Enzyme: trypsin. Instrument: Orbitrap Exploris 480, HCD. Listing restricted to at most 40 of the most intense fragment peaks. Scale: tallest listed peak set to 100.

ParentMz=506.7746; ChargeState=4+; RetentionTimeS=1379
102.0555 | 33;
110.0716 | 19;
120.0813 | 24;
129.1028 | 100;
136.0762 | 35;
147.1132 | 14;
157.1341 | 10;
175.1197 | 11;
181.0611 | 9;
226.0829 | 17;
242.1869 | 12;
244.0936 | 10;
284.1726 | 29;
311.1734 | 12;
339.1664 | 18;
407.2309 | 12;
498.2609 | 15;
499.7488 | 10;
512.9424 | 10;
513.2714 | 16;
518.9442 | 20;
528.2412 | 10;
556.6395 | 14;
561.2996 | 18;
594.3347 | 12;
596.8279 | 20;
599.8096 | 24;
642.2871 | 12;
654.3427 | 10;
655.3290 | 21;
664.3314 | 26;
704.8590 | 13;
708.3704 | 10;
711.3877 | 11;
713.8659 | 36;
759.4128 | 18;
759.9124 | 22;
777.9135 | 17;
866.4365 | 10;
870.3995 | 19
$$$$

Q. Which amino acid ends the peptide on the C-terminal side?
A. Lysine, K.

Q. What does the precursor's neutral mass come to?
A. Multiplying (m/z − 1.00728) by 4 gives a neutral mass of 2023.069 Da.

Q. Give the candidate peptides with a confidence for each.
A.
1) ENLLKVESLKDLNEDHK [almost certain, 99%]

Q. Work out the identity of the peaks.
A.
- 102.0555: a1
- 110.0716: Imm-H
- 129.1028: y1-H2O
- 147.1132: y1
- 226.0829: b2-H2O
- 242.1869: internal-LK
- 244.0936: b2
- 284.1726: y2
- 339.1664: b3-H2O
- 499.7488: y8++
- 518.9442: y13+++
- 528.2412: y4
- 556.6395: y14+++
- 594.3347: y15+++
- 599.8096: y10++
- 642.2871: y5
- 655.3290: y11-H2O++
- 664.3314: y11++
- 704.8590: y12-H2O++
- 713.8659: y12++
- 777.9135: y13++
- 870.3995: y7

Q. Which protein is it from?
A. SUF system FeS cluster assembly SufBD core domain-containing protein (MMP1169, Q6LY24, Methanococcus maripaludis), residues 38 to 54.